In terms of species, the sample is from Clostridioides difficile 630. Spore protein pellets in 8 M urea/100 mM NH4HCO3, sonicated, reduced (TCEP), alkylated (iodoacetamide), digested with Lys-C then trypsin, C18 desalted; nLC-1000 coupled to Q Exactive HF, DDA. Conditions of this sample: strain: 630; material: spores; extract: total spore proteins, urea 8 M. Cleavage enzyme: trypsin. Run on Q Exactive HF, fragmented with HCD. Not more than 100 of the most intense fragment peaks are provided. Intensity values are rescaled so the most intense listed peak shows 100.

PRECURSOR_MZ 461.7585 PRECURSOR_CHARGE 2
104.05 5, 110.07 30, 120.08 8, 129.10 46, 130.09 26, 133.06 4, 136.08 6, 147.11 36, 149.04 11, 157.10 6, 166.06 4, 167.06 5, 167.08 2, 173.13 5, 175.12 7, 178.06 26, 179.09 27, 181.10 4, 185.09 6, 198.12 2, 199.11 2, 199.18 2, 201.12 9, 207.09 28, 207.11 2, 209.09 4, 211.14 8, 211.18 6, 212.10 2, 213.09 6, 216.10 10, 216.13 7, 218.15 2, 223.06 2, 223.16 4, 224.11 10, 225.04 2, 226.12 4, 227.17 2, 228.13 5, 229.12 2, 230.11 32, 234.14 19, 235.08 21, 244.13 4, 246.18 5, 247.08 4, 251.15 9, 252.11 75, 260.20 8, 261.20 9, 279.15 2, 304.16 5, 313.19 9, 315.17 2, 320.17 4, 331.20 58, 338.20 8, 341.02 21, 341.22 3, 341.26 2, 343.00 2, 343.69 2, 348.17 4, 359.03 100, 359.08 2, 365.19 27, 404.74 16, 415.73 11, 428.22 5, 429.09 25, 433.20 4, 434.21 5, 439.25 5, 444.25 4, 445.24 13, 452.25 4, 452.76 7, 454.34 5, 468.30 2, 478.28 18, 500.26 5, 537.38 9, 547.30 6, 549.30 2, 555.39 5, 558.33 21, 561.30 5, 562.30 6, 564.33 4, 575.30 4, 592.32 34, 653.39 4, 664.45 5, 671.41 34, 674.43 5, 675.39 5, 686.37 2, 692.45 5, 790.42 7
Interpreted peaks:
m/z 147.11: y1+ +K
m/z 234.14: y2+ +S
m/z 331.20: y3+ +P
m/z 445.24: y4+ +N
m/z 558.33: y5+ +L
m/z 671.41: y6+ +L
m/z 404.74: y7++ +H
m/z 252.11: b2+ +[Carbamidomethyl]-GH
m/z 365.19: b3+ +L
m/z 478.28: b4+ +L
m/z 592.32: b5+ +N
m/z 129.10: y1-H2O+
m/z 130.09: y1-NH3+
m/z 216.13: y2-H2O+
m/z 313.19: y3-H2O+
m/z 428.22: y4-NH3+
m/z 653.39: y6-H2O+
m/z 575.30: b5-NH3+
m/z 224.11: a2+
m/z 564.33: a5+
m/z 452.76: precursor-H2O++
m/z 157.10: internal PS-CO
m/z 167.08: internal PS-H2O
m/z 185.09: internal PS
m/z 199.18: internal LL-CO
m/z 212.10: internal NP
m/z 223.16: internal HL-CO
m/z 227.17: internal LL
m/z 228.13: internal LN
m/z 251.15: internal HL
m/z 341.22: internal LLN
m/z 110.07: H immonium
Plausible peptides:
1. [Carbamidomethyl]-GHLLNPSK, 80%
2. GH[Carbamidomethyl]LLNPSK, 5%
Measured neutral mass: 921.502 Da